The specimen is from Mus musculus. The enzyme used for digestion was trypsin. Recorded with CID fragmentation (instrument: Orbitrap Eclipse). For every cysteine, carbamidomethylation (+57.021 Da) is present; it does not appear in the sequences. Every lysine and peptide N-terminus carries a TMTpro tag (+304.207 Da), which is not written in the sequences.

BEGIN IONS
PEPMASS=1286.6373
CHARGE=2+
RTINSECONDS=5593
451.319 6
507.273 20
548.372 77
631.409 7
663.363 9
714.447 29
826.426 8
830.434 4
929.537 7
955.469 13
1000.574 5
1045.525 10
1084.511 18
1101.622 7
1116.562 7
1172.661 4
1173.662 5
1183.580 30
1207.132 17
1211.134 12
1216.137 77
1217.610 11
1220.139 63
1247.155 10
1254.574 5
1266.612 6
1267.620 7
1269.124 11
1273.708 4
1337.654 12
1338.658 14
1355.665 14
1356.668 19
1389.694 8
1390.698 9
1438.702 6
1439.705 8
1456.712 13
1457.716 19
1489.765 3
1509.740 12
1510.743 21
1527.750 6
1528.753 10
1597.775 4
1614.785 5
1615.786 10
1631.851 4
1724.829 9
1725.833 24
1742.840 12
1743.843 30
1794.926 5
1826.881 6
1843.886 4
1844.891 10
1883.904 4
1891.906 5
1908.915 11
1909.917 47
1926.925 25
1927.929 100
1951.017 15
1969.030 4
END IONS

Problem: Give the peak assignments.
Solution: y1 (451.319); y2 (548.372); y4 (830.434); y6 (1045.525); y7 (1116.562); y8 (1217.610); y10 (1389.694); y14 (1909.917); b2 (507.273); b4 (663.363); b5 (826.426); b6 (955.469); b7 (1084.511); b8 (1183.580); b10 (1355.665); b11 (1456.712); b12 (1527.750); b13 (1614.785); b14 (1742.840); b15 (1843.886); y3-H3PO4 (631.409); y14-H2O (1891.906); b9-H2O (1266.612); b10-H2O (1337.654); b11-H2O (1438.702); b12-H2O (1509.740); b14-H2O (1724.829); b16-H3PO4 (1926.925); b9-H2O iso1 (1267.620); b10-H2O iso1 (1338.658); b10 iso1 (1356.668); y10 iso1 (1390.698); b11-H2O iso1 (1439.705); b11 iso1 (1457.716); b12-H2O iso1 (1510.743); b12 iso1 (1528.753); b13 iso1 (1615.786)

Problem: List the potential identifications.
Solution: SDGVYEEVTATASQTT(+79.97)PK, 0.98